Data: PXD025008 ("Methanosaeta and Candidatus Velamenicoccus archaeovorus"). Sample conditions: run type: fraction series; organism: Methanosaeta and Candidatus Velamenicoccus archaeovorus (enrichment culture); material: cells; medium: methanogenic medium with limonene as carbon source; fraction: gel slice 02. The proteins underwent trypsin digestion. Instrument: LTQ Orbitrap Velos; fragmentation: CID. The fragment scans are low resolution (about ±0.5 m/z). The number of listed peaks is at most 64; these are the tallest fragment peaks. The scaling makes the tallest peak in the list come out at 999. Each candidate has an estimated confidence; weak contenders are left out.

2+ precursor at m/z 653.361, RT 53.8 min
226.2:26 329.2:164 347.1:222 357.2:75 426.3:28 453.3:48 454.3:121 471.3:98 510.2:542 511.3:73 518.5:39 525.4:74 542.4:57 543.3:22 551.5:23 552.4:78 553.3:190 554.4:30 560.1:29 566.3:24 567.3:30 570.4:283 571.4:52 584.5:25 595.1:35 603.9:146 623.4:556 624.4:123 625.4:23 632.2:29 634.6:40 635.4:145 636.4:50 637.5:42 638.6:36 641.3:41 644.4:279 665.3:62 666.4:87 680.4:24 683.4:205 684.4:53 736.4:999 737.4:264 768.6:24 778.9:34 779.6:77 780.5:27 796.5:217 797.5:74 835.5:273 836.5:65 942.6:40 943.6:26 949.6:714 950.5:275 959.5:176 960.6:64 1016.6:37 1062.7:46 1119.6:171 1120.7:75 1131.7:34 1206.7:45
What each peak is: y3 at 347.1 | y4 at 510.2 | y5 at 623.4 | y6 at 736.4 | y7 at 835.5 | y8 at 949.6 | y9 at 1062.7 | y10 at 1119.6 | y11 at 1206.7 | y11²⁺ at 603.9 | b4 at 357.2 | b5 at 471.3 | b6 at 570.4 | b7 at 683.4 | b8 at 796.5 | b9 at 959.5 | b10 at 1016.6 | b11 at 1131.7 | b3-H2O at 226.2 | b5-H2O at 453.3 | b5-NH3 at 454.3 | b6-H2O at 552.4 | b6-NH3 at 553.3 | b7-H2O at 665.3 | b7-NH3 at 666.4 | b9-NH3 at 942.6 | a6 at 542.4 | a4 or y3-H2O at 329.2 | prec-H2O²⁺ at 644.4 | y4 M+1 at 511.3 | b6-NH3 M+1 at 554.4 | b6 M+1 at 571.4 | y5 M+1 at 624.4 | b7 M+1 at 684.4 | y6 M+1 at 737.4 | b8 M+1 at 797.5 | y7 M+1 at 836.5 | b9-NH3 M+1 at 943.6 | y8 M+1 at 950.5 | b9 M+1 at 960.6 | y10 M+1 at 1120.7
Sequence: VSGINVILYGDR
Probability correct: 99%
PTMs: none
Formula: C58H96N16O18
Intensity explained: 89%
Bond coverage: 11 of 11